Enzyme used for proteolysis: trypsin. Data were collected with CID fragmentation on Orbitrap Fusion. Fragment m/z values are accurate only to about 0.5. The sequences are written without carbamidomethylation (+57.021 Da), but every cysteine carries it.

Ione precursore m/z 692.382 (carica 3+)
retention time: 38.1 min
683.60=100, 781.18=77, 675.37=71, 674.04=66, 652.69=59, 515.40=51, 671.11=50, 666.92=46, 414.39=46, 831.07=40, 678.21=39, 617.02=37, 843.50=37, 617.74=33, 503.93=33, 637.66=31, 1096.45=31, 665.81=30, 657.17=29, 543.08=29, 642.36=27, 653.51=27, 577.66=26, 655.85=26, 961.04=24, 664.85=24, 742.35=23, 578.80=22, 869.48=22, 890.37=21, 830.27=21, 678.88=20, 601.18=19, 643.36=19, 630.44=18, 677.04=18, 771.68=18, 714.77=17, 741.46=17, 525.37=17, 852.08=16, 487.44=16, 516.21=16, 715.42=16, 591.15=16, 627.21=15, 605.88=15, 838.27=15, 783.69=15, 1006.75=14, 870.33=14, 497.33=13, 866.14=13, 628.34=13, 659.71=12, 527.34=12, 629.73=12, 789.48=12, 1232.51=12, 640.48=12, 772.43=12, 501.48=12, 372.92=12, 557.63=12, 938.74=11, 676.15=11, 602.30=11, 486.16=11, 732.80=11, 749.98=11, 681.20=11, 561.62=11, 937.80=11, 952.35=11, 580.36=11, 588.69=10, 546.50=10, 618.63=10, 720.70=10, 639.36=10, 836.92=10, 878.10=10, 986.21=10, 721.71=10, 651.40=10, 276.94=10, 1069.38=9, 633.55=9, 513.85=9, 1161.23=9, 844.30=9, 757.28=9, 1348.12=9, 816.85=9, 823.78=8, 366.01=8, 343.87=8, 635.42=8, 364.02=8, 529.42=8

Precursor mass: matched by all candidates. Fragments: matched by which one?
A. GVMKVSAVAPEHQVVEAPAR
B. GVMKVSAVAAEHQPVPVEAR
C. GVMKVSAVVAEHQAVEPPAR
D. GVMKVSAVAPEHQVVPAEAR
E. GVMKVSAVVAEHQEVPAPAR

A (GVMKVSAVAPEHQVVEAPAR). Matched b and y ions stand at 18 for A, 11 for B, 6 for C, 16 for D and 8 for E.

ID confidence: almost certain
Assigned peaks: {"y4+": 414.39, "b5-H2O+": 497.33, "y9++": 503.93, "b5+": 515.40, "b5+ 13C": 516.21, "y11++": 617.02, "y6+": 642.36, "y12++": 652.69, "y7+": 741.46, "y15++": 781.18, "b9+": 843.50, "y8+": 869.48, "y8+ 13C": 870.33, "y9+": 1006.75, "y11+": 1232.51}